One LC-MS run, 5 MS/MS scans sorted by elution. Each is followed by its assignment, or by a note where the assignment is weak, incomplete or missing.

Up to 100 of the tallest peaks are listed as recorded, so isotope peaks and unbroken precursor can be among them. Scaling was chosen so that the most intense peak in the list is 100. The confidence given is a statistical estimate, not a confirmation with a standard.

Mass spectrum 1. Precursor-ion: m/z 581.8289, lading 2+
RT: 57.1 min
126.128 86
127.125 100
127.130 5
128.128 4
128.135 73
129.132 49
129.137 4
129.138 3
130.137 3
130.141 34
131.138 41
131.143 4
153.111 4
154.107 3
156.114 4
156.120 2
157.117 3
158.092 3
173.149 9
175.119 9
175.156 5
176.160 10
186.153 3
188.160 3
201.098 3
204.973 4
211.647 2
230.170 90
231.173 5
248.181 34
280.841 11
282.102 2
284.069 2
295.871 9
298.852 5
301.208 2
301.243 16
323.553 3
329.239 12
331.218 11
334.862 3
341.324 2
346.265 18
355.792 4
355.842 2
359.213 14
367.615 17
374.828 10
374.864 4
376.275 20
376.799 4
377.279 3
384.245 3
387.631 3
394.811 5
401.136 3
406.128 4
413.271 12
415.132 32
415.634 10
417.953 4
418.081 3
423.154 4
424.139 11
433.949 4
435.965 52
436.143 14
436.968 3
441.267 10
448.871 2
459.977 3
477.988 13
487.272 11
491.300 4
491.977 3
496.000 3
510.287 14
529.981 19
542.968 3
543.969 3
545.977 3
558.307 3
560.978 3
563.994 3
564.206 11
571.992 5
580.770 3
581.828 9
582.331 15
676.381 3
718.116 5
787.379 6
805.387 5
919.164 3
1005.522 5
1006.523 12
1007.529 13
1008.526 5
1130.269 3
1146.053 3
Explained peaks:
376.275: y1 +K(+229.16)
491.300: y2 +D
676.381: y5 +AGG
359.213: b1 +(+229.16)-E
487.272: b3 +AG
558.307: b4 +A
787.379: b7 +GGD
331.218: a1
581.828: p^2
230.170: intact tag
126.128: tag reporter
127.125: tag reporter
127.130: tag reporter
128.128: tag reporter
128.135: tag reporter
129.132: tag reporter
129.137: tag reporter
129.138: tag reporter
130.137: tag reporter
130.141: tag reporter
131.138: tag reporter
131.143: tag reporter
231.173: intact tag 13C
377.279: y1 13C
Best hit: (+229.16)-EAGAGGDK(+229.16) (high, 90%)
Modified residues: a TMT 6/10/11-plex tag on the N-terminus and a TMT 6/10/11-plex tag on K8 | Share of listed intensity explained: 51% | Bond coverage: 5 of 7 | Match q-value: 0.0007

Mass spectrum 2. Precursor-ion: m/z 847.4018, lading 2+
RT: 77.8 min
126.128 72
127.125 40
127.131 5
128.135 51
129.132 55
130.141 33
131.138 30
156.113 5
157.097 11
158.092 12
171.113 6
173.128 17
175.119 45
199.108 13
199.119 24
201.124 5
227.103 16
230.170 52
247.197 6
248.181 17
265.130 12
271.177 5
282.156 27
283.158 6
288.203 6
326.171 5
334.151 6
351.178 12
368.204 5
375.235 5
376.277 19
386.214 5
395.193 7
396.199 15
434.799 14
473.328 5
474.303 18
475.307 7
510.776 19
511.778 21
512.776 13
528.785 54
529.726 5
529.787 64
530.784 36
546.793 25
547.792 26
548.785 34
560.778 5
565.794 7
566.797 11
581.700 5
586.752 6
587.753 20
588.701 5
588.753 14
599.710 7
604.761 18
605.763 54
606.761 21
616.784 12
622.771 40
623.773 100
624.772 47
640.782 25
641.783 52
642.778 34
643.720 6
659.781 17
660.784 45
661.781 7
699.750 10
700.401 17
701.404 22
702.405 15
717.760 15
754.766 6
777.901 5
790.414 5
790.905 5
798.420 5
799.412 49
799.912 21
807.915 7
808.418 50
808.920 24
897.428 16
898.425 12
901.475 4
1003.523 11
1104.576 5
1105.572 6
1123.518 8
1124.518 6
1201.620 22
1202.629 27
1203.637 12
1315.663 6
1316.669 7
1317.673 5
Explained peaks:
175.119: y1 +R
288.203: y2 +I
375.235: y3 +S
474.303: y4 +V
700.401: y6 +PE
901.475: y8 +SN
199.119: b1 +(+42.01)-R
158.092: y1-NH3
271.177: y2-NH3
282.156: b2-H3PO4
396.199: b3-H3PO4
126.128: tag reporter
127.125: tag reporter
127.131: tag reporter
128.135: tag reporter
129.132: tag reporter
130.141: tag reporter
131.138: tag reporter
283.158: b2-H3PO4 13C
475.307: y4 13C
Best hit: (+42.01)-RT(+79.97)NPTTSNPEVSIR (moderate, 75%); alternatively (+42.01)-RTNPTT(+79.97)SNPEVSIR (very low, 10%); alternatively (+42.01)-RTNPT(+79.97)TSNPEVSIR (very low, 5%)
The peaks do not settle the modification site.

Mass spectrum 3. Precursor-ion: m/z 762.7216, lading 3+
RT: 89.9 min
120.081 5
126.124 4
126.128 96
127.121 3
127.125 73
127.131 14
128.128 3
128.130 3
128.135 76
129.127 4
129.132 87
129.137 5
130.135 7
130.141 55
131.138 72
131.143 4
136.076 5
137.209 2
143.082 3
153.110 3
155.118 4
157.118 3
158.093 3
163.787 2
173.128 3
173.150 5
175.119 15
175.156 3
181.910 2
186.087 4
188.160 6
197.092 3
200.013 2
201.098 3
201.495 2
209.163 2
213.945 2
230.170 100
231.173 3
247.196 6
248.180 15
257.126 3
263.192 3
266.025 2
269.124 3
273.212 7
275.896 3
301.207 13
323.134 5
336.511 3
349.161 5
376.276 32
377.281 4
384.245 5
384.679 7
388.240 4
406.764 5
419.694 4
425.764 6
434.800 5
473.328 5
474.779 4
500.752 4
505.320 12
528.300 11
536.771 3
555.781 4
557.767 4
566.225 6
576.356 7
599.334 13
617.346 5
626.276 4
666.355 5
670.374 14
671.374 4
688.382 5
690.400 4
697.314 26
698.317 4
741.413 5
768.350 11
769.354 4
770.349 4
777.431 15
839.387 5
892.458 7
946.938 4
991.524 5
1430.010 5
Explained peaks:
376.276: y1 +K(+229.16)
505.320: y2 +E
576.356: y3 +A
690.400: y4 +N
777.431: y5 +S
892.458: y6 +D
991.524: y7 +V
301.207: b1 +(+229.16)-A
388.240: b2 +S
626.276: b4 +S(+79.97)A
697.314: b5 +A
768.350: b6 +A
839.387: b7 +A
528.300: b4-H3PO4
599.334: b5-H3PO4
670.374: b6-H3PO4
741.413: b7-H3PO4
273.212: a1
257.126: int(AAN)
230.170: intact tag
126.124: tag reporter
126.128: tag reporter
127.121: tag reporter
127.125: tag reporter
127.131: tag reporter
128.128: tag reporter
128.130: tag reporter
128.135: tag reporter
129.127: tag reporter
129.132: tag reporter
129.137: tag reporter
130.135: tag reporter
130.141: tag reporter
131.138: tag reporter
131.143: tag reporter
231.173: intact tag 13C
377.281: y1 13C
671.374: b6-H3PO4 13C
698.317: b5 13C
769.354: b6 13C
Best hit: (+229.16)-ASS(+79.97)AAAAANATVVDSNAEK(+229.16) (high, 95%)
Modified residues: a TMT 6/10/11-plex tag on the N-terminus, phosphorylation on S3 and a TMT 6/10/11-plex tag on K19 | Share of listed intensity explained: 79% | Bond coverage: 13 of 18 | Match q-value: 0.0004

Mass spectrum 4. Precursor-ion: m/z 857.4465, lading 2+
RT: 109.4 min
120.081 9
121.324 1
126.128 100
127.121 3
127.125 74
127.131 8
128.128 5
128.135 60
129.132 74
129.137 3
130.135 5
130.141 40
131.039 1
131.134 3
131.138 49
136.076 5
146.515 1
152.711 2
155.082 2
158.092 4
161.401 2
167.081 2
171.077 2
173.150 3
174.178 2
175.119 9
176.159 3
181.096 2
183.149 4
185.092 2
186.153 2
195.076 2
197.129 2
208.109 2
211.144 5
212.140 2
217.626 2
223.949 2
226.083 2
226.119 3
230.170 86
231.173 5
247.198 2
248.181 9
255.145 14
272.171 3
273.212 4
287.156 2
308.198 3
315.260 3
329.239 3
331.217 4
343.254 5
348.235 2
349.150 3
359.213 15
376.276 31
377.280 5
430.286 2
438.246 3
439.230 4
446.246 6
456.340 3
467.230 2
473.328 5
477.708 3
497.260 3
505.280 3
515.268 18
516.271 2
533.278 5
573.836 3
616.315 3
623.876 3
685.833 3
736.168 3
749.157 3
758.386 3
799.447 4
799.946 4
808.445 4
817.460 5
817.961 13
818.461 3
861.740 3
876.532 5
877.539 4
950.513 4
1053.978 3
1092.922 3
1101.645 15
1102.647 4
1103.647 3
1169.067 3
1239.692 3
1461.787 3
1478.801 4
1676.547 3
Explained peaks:
175.119: y1 +R
272.171: y2 +P
876.532: y8
1101.645: y10 +PQ
359.213: b1 +(+229.16)-E
446.246: b2 +S
158.092: y1-NH3
255.145: y2-NH3
438.246: y4-H2O
439.230: y4-NH3
515.268: b3-H3PO4
950.513: b7-H3PO4
331.217: a1
308.198: int(PLP)
230.170: intact tag
126.128: tag reporter
127.121: tag reporter
127.125: tag reporter
127.131: tag reporter
128.128: tag reporter
128.135: tag reporter
129.132: tag reporter
129.137: tag reporter
130.135: tag reporter
130.141: tag reporter
131.134: tag reporter
131.138: tag reporter
231.173: intact tag 13C
516.271: b3-H3PO4 13C
877.539: y8 13C
1102.647: y10 13C
1103.647: y10 13C2
Best hit: (+229.16)-ESS(+79.97)PQPLPLPSPR (very high, 98%)
Modified residues: a TMT 6/10/11-plex tag on the N-terminus and phosphorylation on S3 | Share of listed intensity explained: 72% | Bond coverage: 6 of 12 | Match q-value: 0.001

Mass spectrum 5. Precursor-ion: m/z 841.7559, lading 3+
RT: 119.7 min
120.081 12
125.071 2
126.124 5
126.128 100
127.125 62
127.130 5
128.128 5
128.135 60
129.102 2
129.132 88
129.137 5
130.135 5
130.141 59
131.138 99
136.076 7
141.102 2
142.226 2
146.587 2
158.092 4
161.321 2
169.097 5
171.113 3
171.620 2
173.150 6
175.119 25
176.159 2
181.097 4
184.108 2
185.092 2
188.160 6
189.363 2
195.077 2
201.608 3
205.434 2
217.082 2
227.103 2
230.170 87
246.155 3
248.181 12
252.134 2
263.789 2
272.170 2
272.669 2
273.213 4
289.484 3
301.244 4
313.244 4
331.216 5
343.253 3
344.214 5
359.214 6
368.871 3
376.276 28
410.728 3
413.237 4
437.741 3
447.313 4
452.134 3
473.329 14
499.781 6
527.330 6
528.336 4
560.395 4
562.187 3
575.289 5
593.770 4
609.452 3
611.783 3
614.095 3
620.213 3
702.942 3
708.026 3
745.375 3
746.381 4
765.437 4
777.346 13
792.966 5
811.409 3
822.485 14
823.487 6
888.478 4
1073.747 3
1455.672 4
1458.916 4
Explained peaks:
175.119: y1 +R
246.155: y2 +A
527.330: y5 +PAI
822.485: y8 +PPT
359.214: b1 +(+229.16)-E
575.289: b3 +TD
777.346: b5 +SD
158.092: y1-NH3
745.375: b11-H3PO4^2
331.216: a1
120.081: immonium F
230.170: intact tag
126.124: tag reporter
126.128: tag reporter
127.125: tag reporter
127.130: tag reporter
128.128: tag reporter
128.135: tag reporter
129.132: tag reporter
129.137: tag reporter
130.135: tag reporter
130.141: tag reporter
131.138: tag reporter
528.336: y5 13C
823.487: y8 13C
Best hit: (+229.16)-ETDSDLRNS(+79.97)FLNPPTPAIAR (moderate, 75%); alternatively (+229.16)-ETDSDLRNSFLNPPT(+79.97)PAIAR (very low, 10%)
The peaks do not settle the modification site.

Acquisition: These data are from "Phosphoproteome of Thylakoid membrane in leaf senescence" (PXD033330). Sample species: Arabidopsis thaliana. The sample: material: leaf thylakoid membrane; extract: phosphopeptides (Fe3+-NTA IMAC enrichment); fraction: 03. Enzymatic digestion was performed using trypsin. The experiment used Q Exactive as its mass spectrometer.